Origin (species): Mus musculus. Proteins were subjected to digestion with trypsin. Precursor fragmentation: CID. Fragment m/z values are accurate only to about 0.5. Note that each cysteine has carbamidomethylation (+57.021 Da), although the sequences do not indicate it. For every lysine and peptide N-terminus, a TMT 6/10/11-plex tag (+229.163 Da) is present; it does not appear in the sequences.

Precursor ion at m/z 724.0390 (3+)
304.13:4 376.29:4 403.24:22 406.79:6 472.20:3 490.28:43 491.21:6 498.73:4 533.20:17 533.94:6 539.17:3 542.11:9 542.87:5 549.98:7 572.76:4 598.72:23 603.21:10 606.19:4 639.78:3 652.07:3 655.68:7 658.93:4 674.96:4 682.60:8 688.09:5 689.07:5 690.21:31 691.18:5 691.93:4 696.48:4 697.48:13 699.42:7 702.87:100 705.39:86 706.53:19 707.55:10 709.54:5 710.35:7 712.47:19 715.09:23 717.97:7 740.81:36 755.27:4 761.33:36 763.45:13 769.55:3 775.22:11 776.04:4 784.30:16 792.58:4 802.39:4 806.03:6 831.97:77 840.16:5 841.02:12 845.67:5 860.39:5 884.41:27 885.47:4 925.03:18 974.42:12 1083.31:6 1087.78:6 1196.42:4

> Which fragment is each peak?
b11 2+ = 705.39; b14-H2O 2+ = 831.97; y4 = 490.28; y7 = 761.33; b12 2+ = 740.81; y6 = 690.21; b15 2+ = 884.41; b9 2+ = 598.72; y3 = 403.24; b16-H2O 2+ = 925.03; b13 2+ = 784.30; y9 = 974.42; b14 2+ = 841.02; b13-H2O 2+ = 775.22; y5 = 603.21; y4 M+1 = 491.21; b8 = 1083.31; y8 = 860.39; y6 M+1 = 691.18; b5 = 840.16; b9 = 1196.42; y2 = 304.13; y4-H2O = 472.20

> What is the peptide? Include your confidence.
#1 DACTYATALNVASLSVER	99%

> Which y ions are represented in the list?
y2, y3, y4, y5, y6, y7, y8 and y9.

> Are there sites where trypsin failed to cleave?
It has none.

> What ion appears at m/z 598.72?
The ion observed at m/z 598.72 is b9 2+. It represents the first 9 residues (DACTYATAL), charge 2+.

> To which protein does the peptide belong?
Neurotensin receptor type 1 (Ntsr1, O88319), residues 149 to 166.